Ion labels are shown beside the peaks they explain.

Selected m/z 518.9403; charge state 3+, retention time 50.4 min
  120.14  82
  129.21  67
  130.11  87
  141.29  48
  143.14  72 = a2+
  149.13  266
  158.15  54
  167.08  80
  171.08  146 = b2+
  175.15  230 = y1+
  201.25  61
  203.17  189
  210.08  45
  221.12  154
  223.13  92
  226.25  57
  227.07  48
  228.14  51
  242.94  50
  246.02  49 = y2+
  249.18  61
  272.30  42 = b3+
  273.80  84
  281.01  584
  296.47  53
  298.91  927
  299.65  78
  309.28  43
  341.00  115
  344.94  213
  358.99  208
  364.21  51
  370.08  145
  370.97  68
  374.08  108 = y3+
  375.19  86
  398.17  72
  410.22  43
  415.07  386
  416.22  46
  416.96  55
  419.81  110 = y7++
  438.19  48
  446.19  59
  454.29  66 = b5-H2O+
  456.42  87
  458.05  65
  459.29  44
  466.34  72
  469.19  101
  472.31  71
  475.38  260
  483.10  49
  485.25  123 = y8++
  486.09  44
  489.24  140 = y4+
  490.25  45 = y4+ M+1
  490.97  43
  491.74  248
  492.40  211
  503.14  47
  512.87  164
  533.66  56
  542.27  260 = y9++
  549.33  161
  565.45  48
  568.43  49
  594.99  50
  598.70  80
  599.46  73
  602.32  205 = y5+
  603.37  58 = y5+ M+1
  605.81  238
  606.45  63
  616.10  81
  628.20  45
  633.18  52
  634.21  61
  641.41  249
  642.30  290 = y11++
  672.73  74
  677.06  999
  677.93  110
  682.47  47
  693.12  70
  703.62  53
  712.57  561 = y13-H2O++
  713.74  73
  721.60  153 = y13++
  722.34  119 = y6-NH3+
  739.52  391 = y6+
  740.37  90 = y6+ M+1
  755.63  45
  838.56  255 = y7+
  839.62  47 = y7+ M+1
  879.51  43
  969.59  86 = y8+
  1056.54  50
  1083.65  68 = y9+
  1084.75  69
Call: LGTSLNMVHLDQAR
Match probability: 0.99
Not ruled out: -
Modified residues: none; Monoisotopic mass: 1553.7984 Da; Intensity explained: 29%; Bonds covered: 12 of 13; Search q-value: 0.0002; Order taken from the database: S4-L5

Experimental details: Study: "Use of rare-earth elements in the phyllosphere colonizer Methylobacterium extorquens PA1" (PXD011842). The sample under study is from Methylorubrum extorquens PA1. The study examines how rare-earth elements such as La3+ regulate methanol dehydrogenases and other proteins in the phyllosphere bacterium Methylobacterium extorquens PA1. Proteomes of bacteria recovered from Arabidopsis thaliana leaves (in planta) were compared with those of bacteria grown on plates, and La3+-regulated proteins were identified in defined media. Conditions of this sample: strain: PA1; material: bacterial cells. enzyme=trypsin. Instrument used: Orbitrap Fusion. Fragmentation used: HCD. The fragment scans are low resolution (about ±0.5 m/z).